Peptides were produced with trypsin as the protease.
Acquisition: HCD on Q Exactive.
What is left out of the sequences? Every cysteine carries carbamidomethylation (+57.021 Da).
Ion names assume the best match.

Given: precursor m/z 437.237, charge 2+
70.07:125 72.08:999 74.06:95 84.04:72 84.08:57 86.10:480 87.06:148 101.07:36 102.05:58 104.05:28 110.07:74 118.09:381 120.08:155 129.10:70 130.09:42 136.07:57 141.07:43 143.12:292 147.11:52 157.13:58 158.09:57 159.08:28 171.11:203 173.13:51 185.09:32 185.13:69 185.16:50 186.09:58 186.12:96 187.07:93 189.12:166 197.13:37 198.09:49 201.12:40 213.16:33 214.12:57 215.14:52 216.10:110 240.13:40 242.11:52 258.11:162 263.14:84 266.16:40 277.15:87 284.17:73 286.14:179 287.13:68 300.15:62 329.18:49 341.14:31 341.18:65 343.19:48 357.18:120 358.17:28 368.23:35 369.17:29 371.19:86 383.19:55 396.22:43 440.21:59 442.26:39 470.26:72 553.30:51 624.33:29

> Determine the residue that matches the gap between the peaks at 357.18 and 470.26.
Measured gap 113.08 versus residue mass 113.08: a match to leucine or isoleucine (L/I).

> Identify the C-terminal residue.
That is valine (V).

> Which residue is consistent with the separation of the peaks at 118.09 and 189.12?
Peak-to-peak difference 71.03; matches alanine (A), residue mass 71.04.

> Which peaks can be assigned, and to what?
118.09 (y1), 189.12 (y2), 171.11 (b2), 286.14 (b3), 357.18 (b4), 470.26 (b5), 553.30 (b6-H2O), 143.12 (a2), 329.18 (a4), 442.26 (a5), 157.13 (internal AL-CO), 158.09 (internal NA-CO), 159.08 (internal AD-CO), 185.13 (internal AL), 186.09 (internal NA), 187.07 (internal AD), 197.13 (internal LT-H2O), 198.09 (internal TN-H2O), 215.14 (internal LT), 216.10 (internal TN), 258.11 (internal ADA), 287.13 (internal TNA), 300.15 (internal DAL), 371.19 (internal ADAL), 72.08 (V immonium), 74.06 (T immonium), 86.10 (L/I immonium), 87.06 (N immonium)

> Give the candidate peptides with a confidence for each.
- VADALTNAV | 99%

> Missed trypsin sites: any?
Missed sites: 0.

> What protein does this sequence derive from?
Hemoglobin subunit alpha (HBA1, P69905), residues 63 to 71.